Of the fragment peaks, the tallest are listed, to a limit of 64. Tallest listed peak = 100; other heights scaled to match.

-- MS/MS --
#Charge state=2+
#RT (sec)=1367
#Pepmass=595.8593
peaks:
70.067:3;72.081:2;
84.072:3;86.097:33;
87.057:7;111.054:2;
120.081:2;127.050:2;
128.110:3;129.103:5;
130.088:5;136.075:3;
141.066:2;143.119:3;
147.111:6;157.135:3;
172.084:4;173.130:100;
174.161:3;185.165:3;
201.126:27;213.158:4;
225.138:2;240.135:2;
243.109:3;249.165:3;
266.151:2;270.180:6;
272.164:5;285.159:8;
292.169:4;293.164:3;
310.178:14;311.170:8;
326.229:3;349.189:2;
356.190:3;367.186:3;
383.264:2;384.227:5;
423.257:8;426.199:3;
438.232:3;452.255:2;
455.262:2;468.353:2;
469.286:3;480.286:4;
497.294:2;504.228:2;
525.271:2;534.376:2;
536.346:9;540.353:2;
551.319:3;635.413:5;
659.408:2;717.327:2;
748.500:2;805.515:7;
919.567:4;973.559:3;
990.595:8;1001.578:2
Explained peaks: 147.11 y1 +K, 310.18 y2 +Y, 423.26 y3 +L, 536.35 y4 +L, 635.41 y5 +V, 748.50 y6 +I, 805.52 y7 +G, 919.57 y8 +N, 990.60 y9 +A, 201.13 b2 +SL, 272.16 b3 +A, 129.10 y1-H2O, 130.09 y1-NH3, 292.17 y2-H2O, 973.56 y9-NH3, 426.20 b5-NH3, 173.13 a2, 185.17 internal-IV-CO, 213.16 internal-IV, 243.11 internal-ANG, 270.18 internal-GIV, 285.16 internal-NGI, 356.19 internal-LANG, 383.26 internal-GIVL, 384.23 internal-NGIV, 72.08 immonium V, 86.10 immonium L/I, 87.06 immonium N, 136.08 immonium Y
Top hit: SLANGIVLLYK
Reliability: 99%
Alternatives: none close
Modified residues: none
Elemental formula: C56H95N13O15
Calculated monoisotopic mass: 1189.7071 Da
Precursor mass error: -2.5 ppm
Bond coverage: 9 of 10
Species: Apis mellifera
Precursor neutral mass: 1189.704 Da
Order not shown by the fragments: S1-L2

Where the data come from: Origin (species): Apis mellifera. Sample details: material: sperm; time: adult male, 2-3 weeks after emergence; method: MudPIT, strong cation exchange then C18, Agilent QTOF. Proteins were proteolysed with trypsin.